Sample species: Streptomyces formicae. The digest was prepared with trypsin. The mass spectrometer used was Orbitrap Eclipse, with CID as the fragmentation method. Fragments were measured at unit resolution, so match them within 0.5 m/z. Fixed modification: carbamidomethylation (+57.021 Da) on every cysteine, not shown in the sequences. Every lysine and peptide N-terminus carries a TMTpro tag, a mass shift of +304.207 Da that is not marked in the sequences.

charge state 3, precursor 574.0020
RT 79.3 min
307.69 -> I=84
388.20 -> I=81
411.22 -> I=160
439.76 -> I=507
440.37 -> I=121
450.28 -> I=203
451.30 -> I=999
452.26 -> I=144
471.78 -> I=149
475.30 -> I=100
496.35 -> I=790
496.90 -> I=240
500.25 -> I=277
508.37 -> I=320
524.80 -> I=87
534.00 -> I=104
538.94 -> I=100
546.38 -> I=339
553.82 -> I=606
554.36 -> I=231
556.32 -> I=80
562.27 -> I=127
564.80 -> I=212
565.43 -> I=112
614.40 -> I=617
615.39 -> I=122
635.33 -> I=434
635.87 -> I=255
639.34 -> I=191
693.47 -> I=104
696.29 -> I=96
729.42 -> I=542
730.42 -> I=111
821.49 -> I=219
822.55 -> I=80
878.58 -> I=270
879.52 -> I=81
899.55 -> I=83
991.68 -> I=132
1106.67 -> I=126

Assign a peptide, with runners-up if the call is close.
{"IQFQGLDYK": 0.99}

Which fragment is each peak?
307.69: y2²⁺
411.22: b4²⁺
439.76: b5²⁺
450.28: y5²⁺
451.30: y1
452.26: y1 iso1
496.35: b6²⁺
546.38: b2
553.82: b7²⁺
614.40: y2
615.39: y2 iso1
635.33: b8²⁺
693.47: b3
729.42: y3
730.42: y3 iso1
821.49: b4
822.55: b4 iso1
878.58: b5
879.52: b5 iso1
899.55: y5
991.68: b6
1106.67: b7

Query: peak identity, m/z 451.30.
The peak at m/z 451.30 belongs to y1, i.e. the last residue (K), charge 1+.